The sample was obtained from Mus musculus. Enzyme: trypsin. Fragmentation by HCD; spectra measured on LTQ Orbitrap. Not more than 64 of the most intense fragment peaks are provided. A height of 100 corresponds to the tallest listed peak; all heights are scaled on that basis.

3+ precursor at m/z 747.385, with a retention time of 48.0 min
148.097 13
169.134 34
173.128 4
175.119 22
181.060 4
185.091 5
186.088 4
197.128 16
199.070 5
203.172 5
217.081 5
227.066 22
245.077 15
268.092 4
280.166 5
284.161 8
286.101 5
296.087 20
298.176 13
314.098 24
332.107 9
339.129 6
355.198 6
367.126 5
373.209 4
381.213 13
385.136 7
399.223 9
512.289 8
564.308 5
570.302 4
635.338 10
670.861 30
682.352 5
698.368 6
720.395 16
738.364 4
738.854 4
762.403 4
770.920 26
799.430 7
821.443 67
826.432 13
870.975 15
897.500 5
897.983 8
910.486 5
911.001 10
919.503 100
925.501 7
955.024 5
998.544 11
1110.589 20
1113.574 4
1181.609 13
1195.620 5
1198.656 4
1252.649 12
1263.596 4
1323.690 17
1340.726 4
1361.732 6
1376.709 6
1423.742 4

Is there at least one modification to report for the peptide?
No.

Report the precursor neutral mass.
It comes to 2239.133 Da, via (m/z − 1.00728) × 3.

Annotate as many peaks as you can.
m/z 169.134: internal-PV-28
m/z 175.119: y1
m/z 186.088: internal-GQ
m/z 197.128: internal-PV
m/z 217.081: a2
m/z 227.066: b2-18
m/z 245.077: b2
m/z 280.166: internal-PVT-18
m/z 298.176: internal-PVT
m/z 314.098: b3-18
m/z 332.107: b3
m/z 355.198: internal-SAPV
m/z 373.209: internal-TTVA
m/z 385.136: b4-18
m/z 399.223: internal-PVTT
m/z 564.308: y9^2+
m/z 635.338: y11^2+
m/z 670.861: y12^2+
m/z 698.368: y5-17
m/z 720.395: y13^2+
m/z 762.403: y14-17^2+
m/z 770.920: y14^2+
m/z 821.443: y15^2+
m/z 826.432: y6-17
m/z 870.975: y16^2+
m/z 911.001: y17-17^2+
m/z 919.503: y17^2+
m/z 925.501: y7-17
m/z 955.024: y18^2+
m/z 998.544: y19^2+
m/z 1110.589: y9-17
m/z 1181.609: y10-17
m/z 1252.649: y11-17
m/z 1323.690: y12-17
m/z 1340.726: y12

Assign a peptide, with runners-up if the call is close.
- EDSAPVTTVAAAGQVQQQQRR, 0.99

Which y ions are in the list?
y1, y9, y11, y12, y13, y14, y15, y16, y17, y18 and y19.

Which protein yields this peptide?
Protein phosphatase 1 regulatory subunit 14C (Ppp1r14c, Q8R4S0), residues 45 to 65.

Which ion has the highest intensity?
The peak at m/z 919.503 comes from y17^2+, that is, the last 17 residues (PVTTVAAAGQVQQQQRR), charge 2+.